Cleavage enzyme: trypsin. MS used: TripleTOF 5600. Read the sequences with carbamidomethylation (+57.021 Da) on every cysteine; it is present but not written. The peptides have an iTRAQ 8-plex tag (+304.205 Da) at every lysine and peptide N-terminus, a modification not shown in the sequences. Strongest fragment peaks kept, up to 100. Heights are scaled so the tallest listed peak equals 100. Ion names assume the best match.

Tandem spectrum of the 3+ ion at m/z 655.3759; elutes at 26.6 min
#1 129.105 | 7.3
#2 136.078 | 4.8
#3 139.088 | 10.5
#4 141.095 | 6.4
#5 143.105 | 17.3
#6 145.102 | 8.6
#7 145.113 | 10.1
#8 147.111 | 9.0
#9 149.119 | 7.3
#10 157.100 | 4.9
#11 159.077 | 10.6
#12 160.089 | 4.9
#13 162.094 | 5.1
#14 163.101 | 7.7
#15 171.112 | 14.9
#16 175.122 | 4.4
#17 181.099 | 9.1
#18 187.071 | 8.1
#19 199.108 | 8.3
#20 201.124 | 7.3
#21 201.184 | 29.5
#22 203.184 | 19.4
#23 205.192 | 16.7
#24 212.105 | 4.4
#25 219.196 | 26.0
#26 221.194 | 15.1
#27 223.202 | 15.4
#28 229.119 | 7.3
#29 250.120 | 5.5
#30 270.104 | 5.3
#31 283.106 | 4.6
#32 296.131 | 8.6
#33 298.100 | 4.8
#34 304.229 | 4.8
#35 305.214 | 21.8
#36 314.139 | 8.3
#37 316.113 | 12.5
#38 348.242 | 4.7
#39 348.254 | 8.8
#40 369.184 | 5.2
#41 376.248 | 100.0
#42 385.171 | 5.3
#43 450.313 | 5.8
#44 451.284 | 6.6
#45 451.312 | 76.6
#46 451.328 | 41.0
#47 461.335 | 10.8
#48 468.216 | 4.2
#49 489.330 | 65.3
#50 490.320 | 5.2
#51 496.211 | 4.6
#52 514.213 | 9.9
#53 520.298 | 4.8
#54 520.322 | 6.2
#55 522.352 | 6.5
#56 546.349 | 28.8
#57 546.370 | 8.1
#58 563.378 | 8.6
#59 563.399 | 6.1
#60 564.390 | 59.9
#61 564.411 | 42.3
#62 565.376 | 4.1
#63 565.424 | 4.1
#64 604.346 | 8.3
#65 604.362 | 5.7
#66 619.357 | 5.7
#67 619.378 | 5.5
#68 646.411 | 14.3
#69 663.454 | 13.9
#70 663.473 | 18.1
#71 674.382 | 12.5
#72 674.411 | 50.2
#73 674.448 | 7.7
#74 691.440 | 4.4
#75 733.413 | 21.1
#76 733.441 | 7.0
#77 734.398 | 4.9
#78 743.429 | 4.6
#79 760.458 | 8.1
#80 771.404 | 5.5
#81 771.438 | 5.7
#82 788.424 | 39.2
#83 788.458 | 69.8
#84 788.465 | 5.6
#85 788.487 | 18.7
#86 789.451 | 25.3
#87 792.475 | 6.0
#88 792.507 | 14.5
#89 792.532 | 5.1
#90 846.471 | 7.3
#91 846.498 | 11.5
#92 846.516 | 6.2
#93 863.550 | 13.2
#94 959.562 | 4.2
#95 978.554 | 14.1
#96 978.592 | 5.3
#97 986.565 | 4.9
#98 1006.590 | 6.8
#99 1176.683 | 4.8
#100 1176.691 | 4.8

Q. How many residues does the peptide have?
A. It has 12 residues.

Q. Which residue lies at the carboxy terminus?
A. That is arginine (R).

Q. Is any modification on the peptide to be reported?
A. None.

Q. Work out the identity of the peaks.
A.
175.122: y1 +R
520.298: y4 +TPF
1176.683: y7 +KSH
376.248: b1 +A
489.330: b2 +L
546.349: b3 +G
674.411: b4 +Q
788.458: b5 +N
771.438: b5-NH3
348.254: a1
461.335: a2
760.458: a5
305.214: tag ion

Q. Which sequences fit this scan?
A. ALGQNKSHTPFR [fairly confident, 95%]

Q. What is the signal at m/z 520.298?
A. The peak at m/z 520.298 is assigned to y4, which represents the last 4 residues (TPFR), charge 1+.